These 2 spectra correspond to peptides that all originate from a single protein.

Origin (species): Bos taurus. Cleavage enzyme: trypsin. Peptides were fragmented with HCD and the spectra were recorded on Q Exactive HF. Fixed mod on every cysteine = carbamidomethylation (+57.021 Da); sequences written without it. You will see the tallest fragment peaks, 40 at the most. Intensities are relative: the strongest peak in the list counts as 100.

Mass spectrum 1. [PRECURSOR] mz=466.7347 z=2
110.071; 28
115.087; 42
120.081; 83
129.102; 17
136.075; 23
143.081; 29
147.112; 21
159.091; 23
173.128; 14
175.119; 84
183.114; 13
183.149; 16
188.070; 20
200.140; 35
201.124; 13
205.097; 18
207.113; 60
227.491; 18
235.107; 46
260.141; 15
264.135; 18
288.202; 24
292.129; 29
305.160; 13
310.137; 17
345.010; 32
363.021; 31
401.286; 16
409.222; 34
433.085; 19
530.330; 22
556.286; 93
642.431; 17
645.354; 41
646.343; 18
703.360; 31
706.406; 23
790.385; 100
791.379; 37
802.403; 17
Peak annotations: 115.087 [a2+] | 120.081 [imm(F)] | 143.081 [b2+] | 175.119 [y1+] | 207.113 [SF-CO internal] | 235.107 [SF internal] | 305.160 [y2-NH3+] | 409.222 [y3+] | 556.286 [y4+] | 703.360 [y5+] | 790.385 [y6+]
Proposed sequence: AASFFSFR
Estimated confidence: secure

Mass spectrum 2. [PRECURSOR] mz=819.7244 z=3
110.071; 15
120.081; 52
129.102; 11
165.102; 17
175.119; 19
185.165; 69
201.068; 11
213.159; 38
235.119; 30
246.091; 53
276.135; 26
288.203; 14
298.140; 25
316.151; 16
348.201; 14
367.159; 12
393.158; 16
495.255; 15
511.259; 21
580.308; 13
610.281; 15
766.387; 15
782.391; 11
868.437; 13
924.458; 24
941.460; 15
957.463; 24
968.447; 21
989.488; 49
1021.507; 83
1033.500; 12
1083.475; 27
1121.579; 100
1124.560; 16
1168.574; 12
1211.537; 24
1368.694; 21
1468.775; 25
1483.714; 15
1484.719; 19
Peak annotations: 120.081 [imm(F)] | 175.119 [y1+] | 246.091 [b2+] | 298.140 [N[Deamidated]SL-H2O internal] | 316.151 [N[Deamidated]SL internal] | 367.159 [PPGD internal] | 393.158 [b3+] | 495.255 [PPGDK internal] | 511.259 [y8++] | 580.308 [y4+] | 610.281 [PPGDKN[Deamidated] internal] | 766.387 [y5+] | 924.458 [y7+] | 989.488 [y17++] | 1021.507 [y8+] | 1168.574 [y9+] | 1368.694 [y11+] | 1483.714 [y12+] | 1484.719 [y12+ isotope]
Proposed sequence: MNFSPPGDKN[Deamidated]SLFPGTWYLER
Estimated confidence: secure

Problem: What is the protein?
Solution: Hydroxymethylglutaryl-CoA synthase, mitochondrial (HMGCS2, Q2KIE6).

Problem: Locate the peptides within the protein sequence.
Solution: AASFFSFR (417-424), MNFSPPGDKNSLFPGTWYLER (474-494).

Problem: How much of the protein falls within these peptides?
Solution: Covered residues: 29/508 (6%).